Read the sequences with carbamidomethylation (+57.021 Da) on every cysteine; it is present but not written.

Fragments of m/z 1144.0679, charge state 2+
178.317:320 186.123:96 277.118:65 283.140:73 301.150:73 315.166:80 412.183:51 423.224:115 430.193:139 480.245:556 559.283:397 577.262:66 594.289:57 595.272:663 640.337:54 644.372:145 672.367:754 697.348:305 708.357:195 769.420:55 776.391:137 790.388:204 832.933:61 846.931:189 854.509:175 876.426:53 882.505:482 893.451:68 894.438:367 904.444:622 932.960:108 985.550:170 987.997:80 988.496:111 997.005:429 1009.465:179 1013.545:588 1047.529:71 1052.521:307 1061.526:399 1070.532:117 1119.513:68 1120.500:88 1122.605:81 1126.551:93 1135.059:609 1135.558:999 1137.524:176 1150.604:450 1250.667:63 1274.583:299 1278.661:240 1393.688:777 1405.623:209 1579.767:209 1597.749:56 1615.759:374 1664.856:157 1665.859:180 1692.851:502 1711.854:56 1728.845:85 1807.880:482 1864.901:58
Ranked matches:
1. RSVSELPIMHQDWLN(+0.98)GKEF (99%)
Cleavages seen: 14 of 18
Precursor neutral mass: 2286.121 Da
Order not shown by the fragments: R1-E5
Peak labels:
423.224: y3 +KEF
480.245: y4 +G
595.272: y5 +N(+0.98)
708.357: y6 +L
894.438: y7 +W
1009.465: y8 +D
1137.524: y9 +Q
1274.583: y10 +H
1405.623: y11 +M
1615.759: y13 +PI
1728.845: y14 +L
559.283: b5
672.367: b6 +L
769.420: b7 +P
882.505: b8 +I
1013.545: b9 +M
1150.604: b10 +H
1278.661: b11 +Q
1393.688: b12 +D
697.348: b12++
1579.767: b13 +W
790.388: b13++
1692.851: b14 +L
846.931: b14++
1807.880: b15 +N(+0.98)
904.444: b15++
1864.901: b16 +G
932.960: b16++
997.005: b17++ +K
1061.526: b18++ +E
277.118: y2-H2O
577.262: y5-H2O
876.426: y7-H2O
1119.513: y9-H2O
1120.500: y9-NH3
1597.749: y13-H2O
987.997: b17-H2O++
988.496: b17-NH3++
1052.521: b18-H2O++
644.372: a6
854.509: a8
985.550: a9
1122.605: a10
1250.667: a11
1664.856: a14
1135.059: p-H2O++
1135.558: p-NH3++
186.123: int. GK
301.150: int. N(+0.98)GK
315.166: int. GKE
430.193: int. N(+0.98)GKE
1665.859: a14 isotope

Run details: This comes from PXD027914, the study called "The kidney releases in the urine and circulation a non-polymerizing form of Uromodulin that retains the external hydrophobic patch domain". The sample material stems from Homo sapiens. Sample conditions: method: Orbitrap Fusion Lumos, chymotrypsin digest, EThcD. Protease: chymotrypsin. Note that fragmentation was by HCD.